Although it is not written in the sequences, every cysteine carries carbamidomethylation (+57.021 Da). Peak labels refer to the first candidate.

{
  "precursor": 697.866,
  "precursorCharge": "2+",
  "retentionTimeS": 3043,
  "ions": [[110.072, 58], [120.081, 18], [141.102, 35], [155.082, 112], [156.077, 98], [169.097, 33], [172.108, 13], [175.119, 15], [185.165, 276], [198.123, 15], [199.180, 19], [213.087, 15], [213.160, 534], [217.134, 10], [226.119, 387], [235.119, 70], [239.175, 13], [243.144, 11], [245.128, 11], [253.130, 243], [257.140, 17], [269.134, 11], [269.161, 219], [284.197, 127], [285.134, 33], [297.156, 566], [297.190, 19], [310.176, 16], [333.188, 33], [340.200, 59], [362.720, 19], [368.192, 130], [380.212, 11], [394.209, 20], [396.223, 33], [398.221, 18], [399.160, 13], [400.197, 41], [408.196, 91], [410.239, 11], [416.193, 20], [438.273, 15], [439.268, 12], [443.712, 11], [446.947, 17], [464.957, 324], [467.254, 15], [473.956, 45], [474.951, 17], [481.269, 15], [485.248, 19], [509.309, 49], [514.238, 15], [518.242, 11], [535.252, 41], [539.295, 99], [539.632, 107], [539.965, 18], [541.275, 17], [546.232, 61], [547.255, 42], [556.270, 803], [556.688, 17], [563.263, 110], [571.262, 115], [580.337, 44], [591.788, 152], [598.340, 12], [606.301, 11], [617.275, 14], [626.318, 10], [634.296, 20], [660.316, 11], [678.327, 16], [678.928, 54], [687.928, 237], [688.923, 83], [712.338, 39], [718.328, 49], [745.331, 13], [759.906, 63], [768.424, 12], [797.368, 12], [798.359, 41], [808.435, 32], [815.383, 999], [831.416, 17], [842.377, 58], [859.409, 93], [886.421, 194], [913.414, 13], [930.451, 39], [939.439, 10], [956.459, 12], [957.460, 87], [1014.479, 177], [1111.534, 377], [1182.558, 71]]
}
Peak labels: 156.077 y_1; 253.130 y_2; 400.197 y_3; 514.238 y_4; 571.262 y_5; 718.328 y_6; 815.383 y_7; 408.196 y_7^2+; 886.421 y_8; 443.712 y_8^2+; 957.460 y_9; 1014.479 y_10; 1111.534 y_11; 556.270 y_11^2+; 591.788 y_12^2+; 213.160 b_2; 284.197 b_3; 438.273 b_5; 509.309 b_6; 235.119 y_2-18; 798.359 y_7-17; 185.165 a_2; 141.102 AP-28 internal; 155.082 PG internal; 169.097 AP internal; 217.134 PF-28 internal; 226.119 APG internal; 245.128 PF internal; 297.156 APGA internal; 394.209 PGAAP internal; 416.193 PFGN internal; 541.275 PGAAPF internal; 563.263 PFGNF internal; 660.316 PFGNFP internal; 110.072 Imm-H; 120.081 Imm-F
First choice: VLAPGAAPFGNFPH (0.99)
Formula: C67H95N17O16
Monoisotopic mass: 1393.7143 Da
Explained intensity: 70%
Bonds covered: 12 of 13
From protein: RNA 5'-monophosphate methyltransferase (BCDIN3D, Q7Z5W3)
Species: Homo sapiens
Neutral mass: 1393.717 Da
Order taken from the database: V1-L2

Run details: In terms of species, the sample is from Homo sapiens. Dissociation method: HCD.